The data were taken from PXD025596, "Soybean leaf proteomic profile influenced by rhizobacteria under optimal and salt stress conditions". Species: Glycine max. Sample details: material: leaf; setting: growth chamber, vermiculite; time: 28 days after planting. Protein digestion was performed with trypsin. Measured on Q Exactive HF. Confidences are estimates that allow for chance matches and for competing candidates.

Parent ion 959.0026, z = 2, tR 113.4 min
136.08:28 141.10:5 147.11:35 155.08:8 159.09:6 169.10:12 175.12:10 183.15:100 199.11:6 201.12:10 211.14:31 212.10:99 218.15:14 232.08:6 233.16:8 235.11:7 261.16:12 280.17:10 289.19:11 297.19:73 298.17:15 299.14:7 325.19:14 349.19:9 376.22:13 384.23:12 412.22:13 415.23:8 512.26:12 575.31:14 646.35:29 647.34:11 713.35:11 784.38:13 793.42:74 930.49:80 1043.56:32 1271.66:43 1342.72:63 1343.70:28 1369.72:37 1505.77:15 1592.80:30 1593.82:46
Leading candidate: GGPISYADLIHFAAQSAAK
Posterior probability: 90%
Also possible: none in contention
Calculated mass: 1915.9792 Da
Mass error: +6.0 ppm
Cleavages seen: 13 of 18
Precursor neutral mass: 1915.991 Da
What each peak is: 147.11: y1+, 218.15: y2+, 289.19: y3+, 376.22: y4+, 575.31: y6+, 646.35: y7+, 793.42: y8+, 930.49: y9+, 1043.56: y10+, 1342.72: y13+, 1505.77: y14+, 1592.80: y15+, 212.10: b3+, 325.19: b4+, 412.22: b5+, 1271.66: b12+, 201.12: y2-NH3+, 297.19: a4+, 155.08: int GP, 183.15: int PI-CO, 211.14: int PI, 235.11: int YA, 280.17: int PIS-H2O, 298.17: int PIS, 136.08: immonium Y